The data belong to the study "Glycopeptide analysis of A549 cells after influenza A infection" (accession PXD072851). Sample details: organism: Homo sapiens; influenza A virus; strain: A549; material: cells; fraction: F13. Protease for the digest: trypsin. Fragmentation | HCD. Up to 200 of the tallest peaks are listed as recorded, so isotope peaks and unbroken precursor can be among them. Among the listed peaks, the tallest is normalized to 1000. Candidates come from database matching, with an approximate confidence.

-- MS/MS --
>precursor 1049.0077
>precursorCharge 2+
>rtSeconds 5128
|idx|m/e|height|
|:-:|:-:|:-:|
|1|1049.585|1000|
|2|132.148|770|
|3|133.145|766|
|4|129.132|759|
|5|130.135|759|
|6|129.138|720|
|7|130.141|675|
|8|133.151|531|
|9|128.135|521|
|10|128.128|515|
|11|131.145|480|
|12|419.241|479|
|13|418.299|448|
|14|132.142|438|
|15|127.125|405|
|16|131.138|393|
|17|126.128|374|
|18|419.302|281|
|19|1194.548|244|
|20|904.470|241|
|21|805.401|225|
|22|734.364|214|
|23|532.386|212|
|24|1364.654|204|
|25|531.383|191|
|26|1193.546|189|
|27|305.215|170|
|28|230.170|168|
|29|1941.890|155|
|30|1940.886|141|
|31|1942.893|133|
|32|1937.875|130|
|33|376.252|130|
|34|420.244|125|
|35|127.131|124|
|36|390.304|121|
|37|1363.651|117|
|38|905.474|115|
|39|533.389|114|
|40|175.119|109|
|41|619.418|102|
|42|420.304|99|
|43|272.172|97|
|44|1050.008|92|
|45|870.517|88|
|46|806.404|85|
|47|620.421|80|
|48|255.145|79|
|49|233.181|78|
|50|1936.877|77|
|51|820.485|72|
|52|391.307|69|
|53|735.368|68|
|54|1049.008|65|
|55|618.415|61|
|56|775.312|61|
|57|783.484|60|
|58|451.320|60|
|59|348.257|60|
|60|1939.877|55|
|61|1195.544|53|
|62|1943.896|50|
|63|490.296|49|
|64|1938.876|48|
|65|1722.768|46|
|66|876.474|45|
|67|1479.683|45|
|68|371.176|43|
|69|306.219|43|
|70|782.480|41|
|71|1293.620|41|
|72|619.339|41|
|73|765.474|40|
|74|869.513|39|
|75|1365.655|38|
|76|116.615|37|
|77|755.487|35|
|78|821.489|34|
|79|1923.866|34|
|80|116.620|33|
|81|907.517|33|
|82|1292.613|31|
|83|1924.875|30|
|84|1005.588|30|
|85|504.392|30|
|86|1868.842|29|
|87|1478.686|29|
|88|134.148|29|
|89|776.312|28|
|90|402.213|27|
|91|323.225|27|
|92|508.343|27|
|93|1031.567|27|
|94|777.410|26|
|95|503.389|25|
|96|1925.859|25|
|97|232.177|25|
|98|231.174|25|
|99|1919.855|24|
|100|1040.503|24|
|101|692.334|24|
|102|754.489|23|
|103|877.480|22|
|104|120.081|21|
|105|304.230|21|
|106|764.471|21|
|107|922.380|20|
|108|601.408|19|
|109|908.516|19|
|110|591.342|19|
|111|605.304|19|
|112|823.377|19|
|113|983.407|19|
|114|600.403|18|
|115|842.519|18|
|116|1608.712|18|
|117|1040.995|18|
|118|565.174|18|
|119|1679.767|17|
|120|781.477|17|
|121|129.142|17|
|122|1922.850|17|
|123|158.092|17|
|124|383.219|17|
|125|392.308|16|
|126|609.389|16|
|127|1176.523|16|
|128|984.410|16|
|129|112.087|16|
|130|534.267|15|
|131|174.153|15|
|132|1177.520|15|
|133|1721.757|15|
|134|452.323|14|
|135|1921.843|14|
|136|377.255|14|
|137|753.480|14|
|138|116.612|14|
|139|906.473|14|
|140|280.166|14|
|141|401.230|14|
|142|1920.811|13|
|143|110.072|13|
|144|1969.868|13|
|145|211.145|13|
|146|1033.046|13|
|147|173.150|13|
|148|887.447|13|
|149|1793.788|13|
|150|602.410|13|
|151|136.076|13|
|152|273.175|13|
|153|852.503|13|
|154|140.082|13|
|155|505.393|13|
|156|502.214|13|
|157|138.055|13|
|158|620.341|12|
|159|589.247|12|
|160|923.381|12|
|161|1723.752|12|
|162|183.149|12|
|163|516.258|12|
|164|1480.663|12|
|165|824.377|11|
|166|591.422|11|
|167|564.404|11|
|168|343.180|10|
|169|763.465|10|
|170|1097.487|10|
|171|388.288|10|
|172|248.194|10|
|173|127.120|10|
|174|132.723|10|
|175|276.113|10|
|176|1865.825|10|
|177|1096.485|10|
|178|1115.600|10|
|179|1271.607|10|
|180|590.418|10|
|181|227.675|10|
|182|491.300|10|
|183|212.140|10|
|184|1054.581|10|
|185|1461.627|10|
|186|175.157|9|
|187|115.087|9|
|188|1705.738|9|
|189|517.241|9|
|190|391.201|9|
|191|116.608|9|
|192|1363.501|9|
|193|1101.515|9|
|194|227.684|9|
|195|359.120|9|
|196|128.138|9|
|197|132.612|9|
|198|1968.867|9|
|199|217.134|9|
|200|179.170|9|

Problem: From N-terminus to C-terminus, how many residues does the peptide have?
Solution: Residues: 16.

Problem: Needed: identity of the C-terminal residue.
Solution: That is arginine (R).

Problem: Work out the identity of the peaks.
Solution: 175.119 is y1 +R, 272.172 is y2 +P, 419.241 is y3 +F, 534.267 is y4 +D, 605.304 is y5 +A, 692.334 is y6 +S, 823.377 is y7 +M, 983.407 is y8 +C[Carbamidomethyl], 1096.485 is y9 +L, 1193.546 is y10 +P, 1292.613 is y11 +V, 1363.651 is y12 +A, 1478.686 is y13 +D, 1721.757 is y15 +NE, 376.252 is b1 +[TMTpro]-A, 490.296 is b2 +N, 619.339 is b3 +E, 734.364 is b4 +D, 805.401 is b5 +A, 904.470 is b6 +V, 158.092 is y1-NH3, 255.145 is y2-NH3, 401.230 is y3-H2O, 402.213 is y3-NH3, 516.258 is y4-H2O, 517.241 is y4-NH3, 1176.523 is y10-NH3, 887.447 is b6-NH3, 348.257 is a1, 591.342 is a3, 777.410 is a5, 876.474 is a6, 1040.503 is precursor-NH3²⁺, 1049.008 is precursor²⁺, 359.120 is int(NED), 371.176 is int(PLC[Carbamidomethyl]), 502.214 is int(PLC[Carbamidomethyl]M), 589.247 is int(PLC[Carbamidomethyl]MS), 112.087 is Imm-R-NH3, 120.081 is Imm-F, 305.215 is intact tag, 126.128 is reporter ion, 127.120 is reporter ion, 127.125 is reporter ion, 127.131 is reporter ion, 128.128 is reporter ion, 128.135 is reporter ion, 128.138 is reporter ion, 129.132 is reporter ion, 129.138 is reporter ion, 129.142 is reporter ion, 130.135 is reporter ion, 130.141 is reporter ion, 131.138 is reporter ion, 131.145 is reporter ion, 132.142 is reporter ion, 132.148 is reporter ion, 133.145 is reporter ion, 133.151 is reporter ion, 134.148 is reporter ion, 273.175 is y2+i, 306.219 is intact tag+i, 377.255 is b1+i, 420.244 is y3+i, 491.300 is b2+i, 620.341 is b3+i, 735.368 is b4+i, 806.404 is b5+i, 824.377 is y7+i, 877.480 is a6+i, 905.474 is b6+i, 906.473 is b6+2i, 984.410 is y8+i, 1097.487 is y9+i, 1177.520 is y10-NH3+i, 1194.548 is y10+i, 1195.544 is y10+2i, 1293.620 is y11+i, 1479.683 is y13+i

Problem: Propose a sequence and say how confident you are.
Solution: [TMTpro]-ANEDAVPLC[Carbamidomethyl]MSADFPR
Probability correct: 0.99
Runners-up: none in contention

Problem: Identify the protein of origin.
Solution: Alpha-ketoglutarate-dependent dioxygenase FTO (FTO, Q9C0B1, Homo sapiens), residues 163 to 178.

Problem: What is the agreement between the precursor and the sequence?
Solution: Theory gives m/z 1049.0069; the error is then +0.8 ppm.

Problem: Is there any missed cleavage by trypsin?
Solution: The peptide contains none.